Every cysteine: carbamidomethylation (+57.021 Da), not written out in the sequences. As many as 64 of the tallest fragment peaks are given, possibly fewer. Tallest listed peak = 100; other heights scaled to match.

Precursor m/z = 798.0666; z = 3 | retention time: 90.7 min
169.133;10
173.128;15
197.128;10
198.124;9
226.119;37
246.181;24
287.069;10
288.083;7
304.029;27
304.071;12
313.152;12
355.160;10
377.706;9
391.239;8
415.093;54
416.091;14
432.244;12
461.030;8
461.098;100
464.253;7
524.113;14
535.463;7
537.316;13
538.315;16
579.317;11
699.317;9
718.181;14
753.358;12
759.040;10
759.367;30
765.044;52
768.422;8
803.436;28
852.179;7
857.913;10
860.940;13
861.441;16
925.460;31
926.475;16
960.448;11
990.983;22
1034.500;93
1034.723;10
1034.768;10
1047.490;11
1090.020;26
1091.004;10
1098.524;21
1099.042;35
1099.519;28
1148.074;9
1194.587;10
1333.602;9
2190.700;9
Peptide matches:
1. VPQSMEDAALRPIFEEFGEVK - 0.99
Mods: none | Precursor mass error: -0.0 ppm | Explained intensity: 38% | Bonds covered: 11 of 20 | Species: Toxoplasma gondii | Stretches of unproven order: A8-R11, P12-E16, G18-E19, V20-K21
Fragment annotation: y2 at 246.181 | y4 at 432.244 | y5 at 579.317 | y10 at 1194.587 | y14^2+ at 803.436 | y15^2+ at 860.940 | y16^2+ at 925.460 | y17^2+ at 990.983 | y18^2+ at 1034.500 | y19^2+ at 1098.524 | y20^3+ at 765.044 | b2 at 197.128 | y19-17^2+ at 1090.020 | a2 at 169.133 | PQS internal at 313.152 | y15^2+ 13C at 861.441

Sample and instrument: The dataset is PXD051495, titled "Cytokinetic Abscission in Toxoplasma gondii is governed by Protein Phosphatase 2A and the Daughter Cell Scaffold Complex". Sampled organism(s): Toxoplasma gondii. The study characterizes a predicted protein phosphatase 2A complex (PP2A-2) and Daughter Cell Scaffold proteins needed for cytokinetic abscission in Toxoplasma gondii tachyzoites. Co-immunoprecipitation of epitope-tagged PP2A-A2 (myc) and PP2A-C2 (Ty) from conditional knockdown strains, with the parental DiCre strain as control, was analysed by mass spectrometry to find interacting partners, in one biological replicate; the soluble input fraction was also analysed. The digesting enzyme was trypsin. Mass spectrometer used: Q Exactive HF.